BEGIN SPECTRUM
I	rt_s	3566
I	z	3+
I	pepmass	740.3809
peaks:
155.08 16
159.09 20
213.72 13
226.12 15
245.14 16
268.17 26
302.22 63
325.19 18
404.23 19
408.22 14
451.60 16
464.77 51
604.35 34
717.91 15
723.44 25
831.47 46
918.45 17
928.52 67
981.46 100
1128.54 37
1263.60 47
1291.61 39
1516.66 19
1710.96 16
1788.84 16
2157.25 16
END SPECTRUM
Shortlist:
  ATLVC[+57.0215]LVSDFYPGAVTVAWK with a sodium ion in place of a proton (+21.982 Da) (unlocalised) (0.40)
Observed mass: 2218.121 Da
Interpreted peaks:
155.08 → b2-H2O+
159.09 → imm(W)
226.12 → internal PGA
268.17 → b3-H2O+
325.19 → internal PGAV
404.23 → y3+
464.77 → y9++
604.35 → y5+
831.47 → y8+
928.52 → y9+
981.46 → b9+
1128.54 → b10+
1263.60 → a11+
1291.61 → b11+

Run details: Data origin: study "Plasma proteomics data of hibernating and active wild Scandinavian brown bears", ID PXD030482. The sample under study is from Ursus arctos arctos. Experimental condition: material: blood plasma (EDTA); extract: 50K MWCO filter permeate. Cleavage enzyme: trypsin. Acquisition details: instrument Q Exactive HF, fragmentation HCD.